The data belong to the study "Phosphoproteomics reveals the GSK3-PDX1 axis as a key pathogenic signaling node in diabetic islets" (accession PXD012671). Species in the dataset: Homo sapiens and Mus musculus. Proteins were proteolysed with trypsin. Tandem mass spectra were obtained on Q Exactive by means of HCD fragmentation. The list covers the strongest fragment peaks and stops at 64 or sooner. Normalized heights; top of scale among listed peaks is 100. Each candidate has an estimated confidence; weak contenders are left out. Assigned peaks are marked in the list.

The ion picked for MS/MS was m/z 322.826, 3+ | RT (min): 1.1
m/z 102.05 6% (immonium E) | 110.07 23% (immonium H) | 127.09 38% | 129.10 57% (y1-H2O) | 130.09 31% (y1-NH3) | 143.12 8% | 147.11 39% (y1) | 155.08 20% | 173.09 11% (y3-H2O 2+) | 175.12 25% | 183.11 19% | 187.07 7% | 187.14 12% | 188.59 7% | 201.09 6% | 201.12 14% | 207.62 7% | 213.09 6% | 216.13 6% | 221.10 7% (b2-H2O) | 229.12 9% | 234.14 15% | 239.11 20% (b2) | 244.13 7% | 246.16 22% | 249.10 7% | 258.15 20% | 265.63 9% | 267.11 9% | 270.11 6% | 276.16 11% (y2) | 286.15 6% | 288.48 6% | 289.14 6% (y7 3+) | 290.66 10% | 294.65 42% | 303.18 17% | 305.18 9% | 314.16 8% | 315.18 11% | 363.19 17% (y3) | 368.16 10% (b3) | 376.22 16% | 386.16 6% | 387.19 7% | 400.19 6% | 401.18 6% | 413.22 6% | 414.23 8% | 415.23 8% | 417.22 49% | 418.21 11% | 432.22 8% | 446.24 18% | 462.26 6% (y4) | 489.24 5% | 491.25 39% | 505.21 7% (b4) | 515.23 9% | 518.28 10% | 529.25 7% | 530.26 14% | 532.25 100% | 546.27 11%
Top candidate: THEHVSEK (confidence 0.99)
Molecular formula: C40H63N13O15
Calculated mass: 965.4567 Da
Explained intensity: 26%
Cleavages seen: 7 of 7
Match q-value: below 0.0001
Species: Homo sapiens
Observed mass: 965.456 Da
Order taken from the database: none